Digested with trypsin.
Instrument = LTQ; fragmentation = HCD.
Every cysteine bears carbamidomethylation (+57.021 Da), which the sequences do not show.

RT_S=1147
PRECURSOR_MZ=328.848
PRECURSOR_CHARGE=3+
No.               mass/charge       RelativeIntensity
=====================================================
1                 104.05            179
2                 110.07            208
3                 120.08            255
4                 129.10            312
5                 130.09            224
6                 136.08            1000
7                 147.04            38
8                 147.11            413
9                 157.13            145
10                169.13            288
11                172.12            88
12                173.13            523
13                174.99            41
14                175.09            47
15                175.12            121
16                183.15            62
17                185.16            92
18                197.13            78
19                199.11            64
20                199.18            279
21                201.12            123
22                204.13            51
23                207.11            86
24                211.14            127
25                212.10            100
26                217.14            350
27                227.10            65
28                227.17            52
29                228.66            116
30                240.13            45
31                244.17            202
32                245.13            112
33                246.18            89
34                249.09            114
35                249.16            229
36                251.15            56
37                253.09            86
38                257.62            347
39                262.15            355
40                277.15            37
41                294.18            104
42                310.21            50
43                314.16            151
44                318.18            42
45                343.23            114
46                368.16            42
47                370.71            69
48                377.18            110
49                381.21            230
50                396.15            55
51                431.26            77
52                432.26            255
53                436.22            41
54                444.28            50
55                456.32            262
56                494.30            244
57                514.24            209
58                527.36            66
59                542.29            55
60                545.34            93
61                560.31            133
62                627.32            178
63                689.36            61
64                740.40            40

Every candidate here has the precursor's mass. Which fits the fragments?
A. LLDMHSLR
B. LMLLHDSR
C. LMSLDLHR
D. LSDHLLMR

LMLLHDSR, listed as B. Series b and y, matched ions: 3 for A, 11 for B, 5 for C and 3 for D.

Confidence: very strong, 99%
Interpreted peaks:
* 104.05 = imm(M)
* 110.07 = imm(H)
* 175.12 = y1
* 217.14 = a2
* 245.13 = b2
* 257.62 = y4²⁺
* 262.15 = y2
* 314.16 = y5²⁺
* 370.71 = y6²⁺
* 377.18 = y3
* 436.22 = y7²⁺
* 514.24 = y4
* 627.32 = y5
* 740.40 = y6